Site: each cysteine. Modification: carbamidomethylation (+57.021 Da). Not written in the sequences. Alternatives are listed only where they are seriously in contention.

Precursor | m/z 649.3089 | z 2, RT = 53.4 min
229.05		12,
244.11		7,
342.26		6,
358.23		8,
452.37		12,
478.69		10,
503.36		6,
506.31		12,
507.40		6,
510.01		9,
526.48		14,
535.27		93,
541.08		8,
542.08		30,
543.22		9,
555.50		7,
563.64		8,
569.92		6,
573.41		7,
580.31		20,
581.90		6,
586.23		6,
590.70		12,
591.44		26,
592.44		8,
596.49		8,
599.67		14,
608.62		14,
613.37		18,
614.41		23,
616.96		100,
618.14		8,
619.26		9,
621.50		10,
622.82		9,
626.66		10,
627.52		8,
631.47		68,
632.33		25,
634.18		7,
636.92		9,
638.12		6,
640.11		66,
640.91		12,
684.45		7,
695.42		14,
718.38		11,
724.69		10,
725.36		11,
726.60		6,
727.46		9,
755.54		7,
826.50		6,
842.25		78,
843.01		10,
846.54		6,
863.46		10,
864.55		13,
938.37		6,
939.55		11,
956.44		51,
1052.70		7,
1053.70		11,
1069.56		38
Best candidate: VELNM(ox)DQGTFK (prob. 0.99)
Mods: oxidation on M5 | Molecular formula: C55H88N14O20S | Calculated monoisotopic mass: 1296.6020 Da | Error: +1.0 ppm | Bond coverage: 6 of 10 | From protein: Transcription termination/antitermination protein NusA (nusA, A0A0H3K8E2) | Species: Staphylococcus aureus | Order not fixed by the main ion series: V1-E2, G8-K11
Fragment ions: 452.37 y4, 580.31 y5, 695.42 y6, 842.25 y7, 956.44 y8, 478.69 y8++, 1069.56 y9, 535.27 y9++, 229.05 b2, 342.26 b3, 718.38 b6, 846.54 b7, 938.37 y8-H2O, 586.23 b5-NH3, 640.11 parent-H2O++

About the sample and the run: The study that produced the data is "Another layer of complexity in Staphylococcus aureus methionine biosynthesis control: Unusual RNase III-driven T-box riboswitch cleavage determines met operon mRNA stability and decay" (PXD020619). Origin (species): Staphylococcus aureus subsp. aureus str. Newman. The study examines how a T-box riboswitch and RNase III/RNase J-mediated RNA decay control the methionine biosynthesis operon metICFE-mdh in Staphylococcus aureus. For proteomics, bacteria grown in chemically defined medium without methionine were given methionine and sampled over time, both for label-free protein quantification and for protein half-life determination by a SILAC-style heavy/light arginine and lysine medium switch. The peptides come from proteins digested with trypsin. Ion dissociation was performed by CID. Fragment tolerance: 0.5 m/z.